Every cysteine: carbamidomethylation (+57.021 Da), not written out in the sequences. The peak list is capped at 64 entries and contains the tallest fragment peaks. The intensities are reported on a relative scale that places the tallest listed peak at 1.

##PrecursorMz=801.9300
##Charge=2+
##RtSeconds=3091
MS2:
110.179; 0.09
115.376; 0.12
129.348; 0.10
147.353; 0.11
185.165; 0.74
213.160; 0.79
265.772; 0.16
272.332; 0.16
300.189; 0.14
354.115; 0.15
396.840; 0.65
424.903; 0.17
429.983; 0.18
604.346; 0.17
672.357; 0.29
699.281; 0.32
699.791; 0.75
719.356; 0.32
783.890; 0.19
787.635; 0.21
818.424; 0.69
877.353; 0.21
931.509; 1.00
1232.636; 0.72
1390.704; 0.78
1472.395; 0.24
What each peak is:
a2	185.165
b2	213.160
b3	300.189
b7	672.357
y7	719.356
y8	818.424
y9	931.509
y12	1232.636
y14	1390.704
Putative IDs:
1. VLSASN[Deamidated]VLVDAEGTVK (0.90)
Formula: C69H119N17O26; Explained intensity: 58%; Source protein: eIF-2-alpha kinase GCN2 (EIF2AK4, Q9P2K8); Location: 425-440; Protein's organism: Homo sapiens; Neutral mass: 1601.845 Da

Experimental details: The material is from Homo sapiens. Digestion: trypsin. Note that fragmentation was by HCD.